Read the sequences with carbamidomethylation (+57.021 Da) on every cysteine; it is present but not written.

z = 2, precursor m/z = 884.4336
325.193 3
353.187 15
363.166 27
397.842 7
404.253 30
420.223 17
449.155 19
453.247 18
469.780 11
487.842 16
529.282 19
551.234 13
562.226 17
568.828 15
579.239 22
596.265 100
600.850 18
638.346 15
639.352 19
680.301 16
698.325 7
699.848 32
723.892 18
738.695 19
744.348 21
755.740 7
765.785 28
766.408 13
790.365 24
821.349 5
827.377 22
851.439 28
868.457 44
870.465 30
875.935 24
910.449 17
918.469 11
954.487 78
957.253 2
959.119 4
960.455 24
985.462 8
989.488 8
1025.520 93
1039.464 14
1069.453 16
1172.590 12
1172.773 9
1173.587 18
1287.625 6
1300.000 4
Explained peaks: y4 404.253, y6 638.346, y7 766.408, y9 954.487, y10 1025.520, y11 1172.590, y12 1287.625, b3 353.187, b5 596.265, b5-NH3 579.239, a3 325.193, precursor-NH3++ 875.935, int QSF 363.166
Leading candidate: (-17.03)-QQIQDFASTQSFSLGK (99%)
Share of listed intensity explained: 41%
Bond coverage: 8 of 15

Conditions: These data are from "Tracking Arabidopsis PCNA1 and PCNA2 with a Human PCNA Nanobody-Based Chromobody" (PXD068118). This one is from Arabidopsis thaliana. Sample conditions: material: flower buds; genotype: pPCNA1-PCNA1-TagRFP expressing; treatment: pull-down with RFP-Trap; extract: formaldehyde cross-linked RFP-Trap immunoprecipitate. Digestion was done with trypsin. Data were collected on timsTOF Pro 2.